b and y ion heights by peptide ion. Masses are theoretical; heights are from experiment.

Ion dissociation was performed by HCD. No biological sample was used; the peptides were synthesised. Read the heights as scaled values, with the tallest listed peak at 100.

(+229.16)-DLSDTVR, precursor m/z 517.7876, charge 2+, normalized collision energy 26
  175.119 [38] <y1>
  274.187 [3] <y2>
  345.197 [12] <b1>
  375.235 [96] <y3>
  458.281 [3] <b2>
  660.340 [100] <b4>
  690.378 [13] <y6>
  761.388 [26] <b5>
  860.456 [36] <b6>

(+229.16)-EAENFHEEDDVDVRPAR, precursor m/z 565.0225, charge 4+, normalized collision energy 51
  172.108 [6] <y3(2+)>
  175.119 [55] <y1>
  246.156 [7] <y2>
  250.159 [7] <y4(2+)>
  299.693 [100] <y5(2+)>
  343.209 [79] <y3>
  357.206 [2] <y6(2+)>
  359.213 [50] <b1>
  406.741 [5] <y7(2+)>
  430.250 [43] <b2>
  464.254 [3] <y8(2+)>
  479.235 [2] <b6(2+)>
  521.767 [1] <y9(2+)>
  543.756 [1] <b7(2+)>
  559.292 [64] <b3>
  586.289 [1] <y10(2+)>
  598.378 [3] <y5>
  673.335 [68] <b4>
  820.404 [15] <b5>

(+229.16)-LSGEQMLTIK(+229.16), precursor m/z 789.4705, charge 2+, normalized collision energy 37
  343.254 [83] <b1>
  376.276 [100] <y1>
  430.286 [30] <b2>
  487.308 [13] <b3>
  489.360 [36] <y2>
  590.407 [43] <y3>
  616.350 [48] <b4>
  703.492 [26] <y4>
  744.409 [61] <b5>
  834.532 [14] <y5>
  875.449 [56] <b6>
  962.591 [10] <y6>
  988.534 [41] <b7>
  1089.581 [32] <b8>
  1202.665 [8] <b9>
  1235.687 [22] <y9>

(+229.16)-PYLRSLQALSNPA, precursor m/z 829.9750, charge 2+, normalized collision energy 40
  187.108 [100] <y2>
  490.286 [10] <b2>
  544.327 [45] <b7(2+)>
  579.845 [33] <b8(2+)>
  603.370 [12] <b3>
  636.387 [28] <b9(2+)>
  679.903 [26] <b10(2+)>
  736.925 [20] <b11(2+)>
  759.471 [6] <b4>
  785.451 [4] <b12(2+)>
  959.588 [8] <b6>
  1087.646 [7] <b7>
  1158.683 [9] <b8>
  1271.767 [6] <b9>
  1358.799 [5] <b10>
  1472.842 [9] <b11>

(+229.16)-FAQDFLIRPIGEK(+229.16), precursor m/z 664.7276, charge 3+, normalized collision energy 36
  253.163 [4] <y2(2+)>
  376.276 [13] <y1>
  377.239 [15] <b1>
  386.742 [5] <y5(2+)>
  448.276 [10] <b2>
  464.793 [3] <y6(2+)>
  505.318 [4] <y2>
  521.335 [4] <y7(2+)>
  562.340 [22] <y3>
  576.334 [7] <b3>
  577.877 [3] <y8(2+)>
  610.853 [29] <b8(2+)>
  651.411 [100] <y9(2+)>
  659.379 [4] <b9(2+)>
  675.424 [7] <y4>
  691.361 [69] <b4>
  708.924 [5] <y10(2+)>
  772.477 [65] <y5>
  772.954 [7] <y11(2+)>
  808.472 [28] <y12(2+)>
  808.954 [24] <b12(2+)>
  838.430 [28] <b5>
  928.578 [2] <y6>
  951.514 [23] <b6>
  1041.662 [1] <y7>
  1064.598 [9] <b7>
  1220.699 [1] <b8>
  1301.814 [1] <y9>

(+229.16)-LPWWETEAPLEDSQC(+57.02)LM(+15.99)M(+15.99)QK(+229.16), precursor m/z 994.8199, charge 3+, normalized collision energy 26
  343.254 [23] <b1>
  376.276 [54] <y1>
  399.706 [13] <y4(2+)>
  456.248 [10] <y5(2+)>
  504.334 [30] <y2>
  536.264 [33] <y6(2+)>
  600.293 [9] <y7(2+)>
  626.386 [18] <b3>
  643.809 [15] <y8(2+)>
  651.370 [33] <y3>
  701.322 [5] <y9(2+)>
  765.844 [5] <y10(2+)>
  798.405 [41] <y4>
  812.466 [17] <b4>
  870.912 [61] <y12(2+)>
  906.431 [14] <y13(2+)>
  911.489 [32] <y5>
  941.508 [26] <b5>
  1042.556 [9] <b6>
  1071.520 [31] <y6>
  1171.599 [38] <b7>
  1199.578 [8] <y7>
  1242.636 [100] <b8>
  1286.610 [6] <y8>
  1401.637 [9] <y9>
  1452.772 [6] <b10>

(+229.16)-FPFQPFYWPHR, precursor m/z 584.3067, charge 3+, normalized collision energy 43
  175.119 [22] <y1>
  205.119 [1] <y3(2+)>
  312.178 [4] <y2>
  377.239 [100] <b1>
  409.231 [26] <y3>
  474.291 [12] <b2>
  595.310 [10] <y4>
  621.360 [25] <b3>
  749.418 [12] <b4>
  758.373 [12] <y5>
  905.442 [5] <y6>
  1002.494 [10] <y7>

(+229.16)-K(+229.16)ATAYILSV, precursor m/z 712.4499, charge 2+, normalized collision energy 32
  205.118 [10] <y2>
  318.202 [2] <y3>
  415.779 [9] <b4(2+)>
  497.310 [64] <b5(2+)>
  553.852 [100] <b6(2+)>
  587.428 [2] <b1>
  610.394 [68] <b7(2+)>
  653.910 [25] <b8(2+)>
  830.550 [3] <b4>
  993.613 [6] <b5>
  1106.697 [5] <b6>
  1219.781 [2] <b7>

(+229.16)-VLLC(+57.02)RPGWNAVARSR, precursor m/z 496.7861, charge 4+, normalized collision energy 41
  175.119 [37] <y1>
  245.148 [2] <y4(2+)>
  262.151 [18] <y2>
  294.682 [4] <y5(2+)>
  329.239 [58] <b1>
  330.201 [5] <y6(2+)>
  371.869 [5] <y10(3+)>
  387.222 [8] <y7(2+)>
  436.273 [23] <b5(2+)>
  442.323 [100] <b2>
  477.246 [3] <y12(3+)>
  480.262 [11] <y8(2+)>
  484.799 [1] <b6(2+)>
  489.289 [12] <y4>
  508.773 [36] <y9(2+)>
  513.310 [24] <b7(2+)>
  514.941 [2] <y13(3+)>
  552.635 [16] <y14(3+)>
  555.407 [45] <b3>
  557.299 [92] <y10(2+)>
  588.358 [8] <y5>
  604.008 [3] <b14(3+)>
  606.350 [23] <b8(2+)>
  635.350 [3] <y11(2+)>
  659.395 [6] <y6>
  663.371 [63] <b9(2+)>
  698.890 [13] <b10(2+)>
  715.437 [9] <b4>
  771.907 [9] <y13(2+)>
  773.438 [6] <y7>
  828.449 [17] <y14(2+)>
  1016.538 [2] <y9>
  1113.591 [4] <y10>

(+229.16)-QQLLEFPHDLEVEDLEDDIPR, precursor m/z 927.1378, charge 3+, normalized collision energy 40
  120.081 [42] <F immonium>
  175.119 [27] <y1>
  272.172 [27] <y2>
  358.229 [20] <b1>
  385.256 [46] <y3>
  486.287 [47] <b2>
  500.283 [25] <y4>
  599.371 [55] <b3>
  611.843 [5] <b8(2+)>
  615.310 [8] <y5>
  669.356 [17] <b9(2+)>
  712.456 [42] <b4>
  725.898 [3] <b10(2+)>
  744.352 [3] <y6>
  790.420 [3] <b11(2+)>
  841.498 [100] <b5>
  857.436 [25] <y7>
  972.463 [7] <y8>
  988.567 [39] <b6>
  1101.506 [8] <y9>
  1200.574 [9] <y10>
  1329.617 [7] <y11>
  1442.701 [9] <y12>
  1557.728 [5] <y13>

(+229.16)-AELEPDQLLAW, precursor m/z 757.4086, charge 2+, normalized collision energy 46
  205.097 [10] <y1>
  276.134 [3] <y2>
  301.207 [10] <b1>
  430.250 [43] <b2>
  543.334 [38] <b3>
  672.377 [100] <b4>
  769.429 [2] <b5>
  884.456 [36] <b6>
  1012.515 [13] <b7>